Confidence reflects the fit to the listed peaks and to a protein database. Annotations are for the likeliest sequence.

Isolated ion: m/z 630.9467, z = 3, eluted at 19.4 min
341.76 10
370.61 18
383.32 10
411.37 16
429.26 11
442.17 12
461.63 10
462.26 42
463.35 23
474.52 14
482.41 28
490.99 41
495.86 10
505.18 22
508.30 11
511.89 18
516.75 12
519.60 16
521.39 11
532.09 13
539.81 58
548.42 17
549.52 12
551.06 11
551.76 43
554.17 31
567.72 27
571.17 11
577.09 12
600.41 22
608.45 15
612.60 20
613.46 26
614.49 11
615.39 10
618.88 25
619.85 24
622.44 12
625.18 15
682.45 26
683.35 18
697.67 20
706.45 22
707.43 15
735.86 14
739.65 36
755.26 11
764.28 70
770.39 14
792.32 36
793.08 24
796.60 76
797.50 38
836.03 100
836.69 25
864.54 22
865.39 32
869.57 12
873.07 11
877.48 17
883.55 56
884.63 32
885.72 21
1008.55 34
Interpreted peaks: none made
Matches: no confident match
Measured neutral mass: 1889.818 Da

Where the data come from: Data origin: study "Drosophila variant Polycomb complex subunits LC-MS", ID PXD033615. This sample is of Drosophila melanogaster origin. Experimental condition: material: embryo nuclear extract; time: 12 to 24 h embryos; treatment: bait Ez and jing (split-tag); genotype: split-tag transgenic line; method: split-tag affinity purification. The digestion used trypsin. Frag. method: CID. The fragment scans are low resolution (about ±0.5 m/z).